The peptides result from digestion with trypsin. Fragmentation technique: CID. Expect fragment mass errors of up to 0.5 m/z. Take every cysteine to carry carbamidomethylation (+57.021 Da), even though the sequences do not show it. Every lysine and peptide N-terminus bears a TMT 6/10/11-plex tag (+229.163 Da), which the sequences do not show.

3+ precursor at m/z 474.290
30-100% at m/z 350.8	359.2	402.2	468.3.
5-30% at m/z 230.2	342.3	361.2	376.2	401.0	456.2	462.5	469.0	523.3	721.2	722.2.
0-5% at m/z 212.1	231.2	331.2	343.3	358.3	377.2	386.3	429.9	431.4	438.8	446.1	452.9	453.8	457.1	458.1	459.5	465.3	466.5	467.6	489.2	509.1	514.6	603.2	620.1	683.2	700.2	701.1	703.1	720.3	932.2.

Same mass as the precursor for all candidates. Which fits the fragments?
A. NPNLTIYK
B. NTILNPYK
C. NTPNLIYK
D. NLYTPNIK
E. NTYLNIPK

Candidate D, NLYTPNIK. How many b and y ions match? 2 for A, 2 for B, 2 for C, 10 for D and 5 for E.

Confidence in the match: firm
Fragment annotation:
- 468.3: prec-H2O+++
- 350.8: y4++
- 359.2: y1-NH3
- 721.2: b4
- 376.2: y1
- 523.3: b7++
- 361.2: b4++
- 722.2: b4 M+1
- 377.2: y1 M+1
- 700.2: y4
- 489.2: y2
- 620.1: b3
- 701.1: y4 M+1